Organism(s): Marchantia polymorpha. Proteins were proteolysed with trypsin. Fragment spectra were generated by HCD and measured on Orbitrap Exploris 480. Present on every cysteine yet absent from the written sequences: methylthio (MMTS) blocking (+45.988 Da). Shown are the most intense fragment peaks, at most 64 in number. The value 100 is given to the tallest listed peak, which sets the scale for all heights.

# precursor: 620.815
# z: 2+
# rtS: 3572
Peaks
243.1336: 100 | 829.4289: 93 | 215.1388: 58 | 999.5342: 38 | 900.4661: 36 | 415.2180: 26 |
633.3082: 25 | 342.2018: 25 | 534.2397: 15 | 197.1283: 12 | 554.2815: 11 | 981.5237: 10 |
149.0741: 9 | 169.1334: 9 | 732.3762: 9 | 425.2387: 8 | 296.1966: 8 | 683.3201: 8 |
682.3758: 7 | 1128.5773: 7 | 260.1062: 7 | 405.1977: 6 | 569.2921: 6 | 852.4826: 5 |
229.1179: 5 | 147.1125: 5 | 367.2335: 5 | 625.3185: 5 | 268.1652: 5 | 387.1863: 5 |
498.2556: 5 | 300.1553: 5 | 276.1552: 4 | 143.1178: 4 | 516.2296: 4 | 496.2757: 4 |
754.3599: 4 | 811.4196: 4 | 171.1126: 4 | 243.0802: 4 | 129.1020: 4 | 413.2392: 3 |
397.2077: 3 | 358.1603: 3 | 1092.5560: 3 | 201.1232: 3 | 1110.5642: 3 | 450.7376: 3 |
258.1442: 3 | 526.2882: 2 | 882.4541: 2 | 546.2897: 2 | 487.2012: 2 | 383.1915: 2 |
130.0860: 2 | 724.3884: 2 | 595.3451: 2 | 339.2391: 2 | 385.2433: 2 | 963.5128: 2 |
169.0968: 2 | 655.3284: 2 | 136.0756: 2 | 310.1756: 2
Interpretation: MQEGIIATSYK
ID confidence: 0.90
Modifications: none
Elemental formula: C54H89N13O18S
Theoretical neutral mass: 1239.6169 Da
Matched intensity: 10%
Backbone bonds with an ion: 8 of 10
Observed mass: 1239.615 Da
Stretches of unproven order: M1-Q2, G4-I5
Ion assignments: 129.1020 = y1-H2O; 130.0860 = y1-NH3; 136.0756 = imm. Y; 147.1125 = y1; 243.0802 = b2-NH3; 260.1062 = b2; 310.1756 = y2; 397.2077 = y3; 498.2556 = y4; 546.2897 = y10-H2O++; 569.2921 = y5; 682.3758 = y6; 852.4826 = y8; 963.5128 = y9-H2O; 981.5237 = y9; 1092.5560 = y10-NH3
Probable second peptide in the scan: LEVAPVVEEEK (2+, m/z 621.33): 243.1336 = b2; 276.1552 = y2; 342.2018 = b3; 405.1977 = y3; 413.2392 = b4; 534.2397 = y4; 633.3082 = y5; 732.3762 = y6; 829.4289 = y7; 900.4661 = y8; 999.5342 = y9; 1128.5773 = y10